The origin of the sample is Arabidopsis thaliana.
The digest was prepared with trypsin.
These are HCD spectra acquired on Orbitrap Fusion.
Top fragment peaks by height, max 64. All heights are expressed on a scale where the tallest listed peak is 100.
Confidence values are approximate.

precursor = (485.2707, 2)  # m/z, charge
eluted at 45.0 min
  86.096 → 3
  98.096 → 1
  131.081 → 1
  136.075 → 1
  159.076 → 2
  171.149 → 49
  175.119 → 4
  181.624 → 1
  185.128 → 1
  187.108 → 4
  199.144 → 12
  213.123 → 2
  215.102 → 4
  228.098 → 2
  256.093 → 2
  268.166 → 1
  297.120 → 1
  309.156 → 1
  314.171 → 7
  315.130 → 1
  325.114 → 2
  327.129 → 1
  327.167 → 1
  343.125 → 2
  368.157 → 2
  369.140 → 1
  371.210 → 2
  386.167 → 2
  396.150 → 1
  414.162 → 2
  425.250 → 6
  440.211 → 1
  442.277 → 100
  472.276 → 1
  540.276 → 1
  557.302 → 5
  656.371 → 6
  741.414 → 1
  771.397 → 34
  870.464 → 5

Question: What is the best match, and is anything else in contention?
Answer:
* VVDVDPGLR, 0.99

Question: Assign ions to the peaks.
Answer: 86.096: imm. L/I, 171.149: a2, 175.119: y1, 187.108: int VD-28, 199.144: b2, 215.102: int VD, 268.166: int PGL, 314.171: b3, 425.250: y4-17, 442.277: y4, 540.276: y5-17, 557.302: y5, 656.371: y6, 771.397: y7, 870.464: y8